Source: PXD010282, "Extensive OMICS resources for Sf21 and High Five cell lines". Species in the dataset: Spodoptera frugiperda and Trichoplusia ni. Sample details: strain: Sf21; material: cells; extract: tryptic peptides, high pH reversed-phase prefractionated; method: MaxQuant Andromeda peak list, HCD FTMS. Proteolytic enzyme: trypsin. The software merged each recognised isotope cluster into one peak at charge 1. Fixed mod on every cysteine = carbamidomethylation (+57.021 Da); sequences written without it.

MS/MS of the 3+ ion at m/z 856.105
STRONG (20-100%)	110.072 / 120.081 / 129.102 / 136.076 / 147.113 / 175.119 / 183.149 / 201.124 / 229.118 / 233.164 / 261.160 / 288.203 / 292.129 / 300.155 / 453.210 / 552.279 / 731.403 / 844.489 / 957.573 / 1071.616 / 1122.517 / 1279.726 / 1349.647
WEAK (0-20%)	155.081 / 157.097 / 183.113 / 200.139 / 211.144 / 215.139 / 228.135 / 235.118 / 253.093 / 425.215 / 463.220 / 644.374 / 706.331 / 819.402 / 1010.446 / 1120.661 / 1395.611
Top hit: VTDHVN(+0.98)DLDKEEVNIISGALDLR (fairly high, 90%)
Chemical formula: C109H180N30O41; Bonds covered: 11 of 22; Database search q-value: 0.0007; Neutral mass: 2565.293 Da; Stretches of unproven order: V1-T2, D3-H4, N6-D9, K10-V13, G18-D21
Peak annotations:
- 175.119: y1
- 288.203: y2
- 644.374: y6
- 731.403: y7
- 844.489: y8
- 957.573: y9
- 1071.616: y10
- 201.124: b2
- 453.210: b4
- 552.279: b5
- 1010.446: b9
- 183.113: b2-H2O
- 425.215: a4
- 200.139: internal NI-CO
- 228.135: internal NI
- 229.118: internal DL
- 253.093: internal DH
- 300.155: internal ALD
- 110.072: imm H